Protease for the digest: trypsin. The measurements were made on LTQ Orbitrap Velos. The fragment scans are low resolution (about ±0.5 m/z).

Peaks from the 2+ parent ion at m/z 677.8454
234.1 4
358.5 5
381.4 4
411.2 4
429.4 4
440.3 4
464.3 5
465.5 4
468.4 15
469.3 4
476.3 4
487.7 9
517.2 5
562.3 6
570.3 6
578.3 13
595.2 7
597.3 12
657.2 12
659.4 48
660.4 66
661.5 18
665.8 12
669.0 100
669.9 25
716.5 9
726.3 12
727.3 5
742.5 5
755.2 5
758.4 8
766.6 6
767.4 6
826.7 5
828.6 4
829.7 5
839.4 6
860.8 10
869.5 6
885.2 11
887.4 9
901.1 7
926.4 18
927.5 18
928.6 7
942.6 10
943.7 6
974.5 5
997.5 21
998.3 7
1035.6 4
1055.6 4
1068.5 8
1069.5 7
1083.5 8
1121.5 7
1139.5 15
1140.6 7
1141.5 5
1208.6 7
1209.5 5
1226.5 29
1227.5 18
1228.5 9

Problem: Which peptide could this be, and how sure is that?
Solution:
- KSAAASIEESFSK (0.99)

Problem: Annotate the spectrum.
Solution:
m/z 669.0: precursor-H2O²⁺
m/z 1226.5: y12
m/z 997.5: y9
m/z 1227.5: y12+i
m/z 926.4: y8
m/z 468.4: y4
m/z 1139.5: y11
m/z 597.3: y5
m/z 726.3: y6
m/z 887.4: b9
m/z 487.7: b10²⁺
m/z 758.4: b8
m/z 1068.5: y10
m/z 1140.6: y11+i
m/z 998.3: y9+i
m/z 570.3: y11²⁺
m/z 869.5: b9-H2O
m/z 839.4: y7
m/z 974.5: b10
m/z 727.3: y6+i
m/z 469.3: y4+i
m/z 234.1: y2
m/z 429.4: b5
m/z 411.2: b5-H2O

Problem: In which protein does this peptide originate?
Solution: Slr1512 protein (slr1512, P73953), residues 165 to 177.

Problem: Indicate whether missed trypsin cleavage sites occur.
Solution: 1 missed, following K1.

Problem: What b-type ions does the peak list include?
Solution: b5, b8, b9 and b10.

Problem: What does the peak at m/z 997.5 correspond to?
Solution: m/z 997.5 is due to y9, that is, the last 9 residues (ASIEESFSK), charge 1+.